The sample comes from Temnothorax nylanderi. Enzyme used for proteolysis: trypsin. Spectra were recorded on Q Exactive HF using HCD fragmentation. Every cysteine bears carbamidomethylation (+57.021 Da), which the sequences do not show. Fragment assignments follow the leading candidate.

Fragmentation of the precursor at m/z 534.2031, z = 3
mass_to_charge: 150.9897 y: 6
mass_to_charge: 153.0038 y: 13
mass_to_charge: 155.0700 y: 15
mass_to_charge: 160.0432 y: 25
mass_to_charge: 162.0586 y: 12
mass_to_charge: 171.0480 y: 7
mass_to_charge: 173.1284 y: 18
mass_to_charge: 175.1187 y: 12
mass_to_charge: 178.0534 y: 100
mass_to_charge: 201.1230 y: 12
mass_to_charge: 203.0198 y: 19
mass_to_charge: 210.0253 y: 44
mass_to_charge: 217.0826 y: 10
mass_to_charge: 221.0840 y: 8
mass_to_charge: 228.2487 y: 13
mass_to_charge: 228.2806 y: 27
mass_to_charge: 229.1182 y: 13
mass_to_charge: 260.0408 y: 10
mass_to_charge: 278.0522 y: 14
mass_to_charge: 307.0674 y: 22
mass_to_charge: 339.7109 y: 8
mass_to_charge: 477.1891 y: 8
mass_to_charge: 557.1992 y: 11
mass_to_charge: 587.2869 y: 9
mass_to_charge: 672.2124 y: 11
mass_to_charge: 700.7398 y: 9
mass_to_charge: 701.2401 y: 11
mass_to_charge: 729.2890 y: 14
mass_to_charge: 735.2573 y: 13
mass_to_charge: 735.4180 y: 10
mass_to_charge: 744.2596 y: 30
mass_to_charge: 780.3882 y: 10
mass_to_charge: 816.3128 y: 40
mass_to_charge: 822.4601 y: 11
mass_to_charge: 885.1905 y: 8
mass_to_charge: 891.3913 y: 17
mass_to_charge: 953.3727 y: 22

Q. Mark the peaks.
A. y1 (175.1187); y5 (729.2890); y6 (816.3128); y7 (953.3727); y7++ (477.1891); y8++ (557.1992); y11++ (700.7398); y12++ (744.2596); b2 (201.1230); y12-H2O++ (735.2573); a2 (173.1284); y11++ 13C (701.2401)

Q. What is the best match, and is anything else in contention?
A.
  ISGDDCHSCFCSR | high, 99%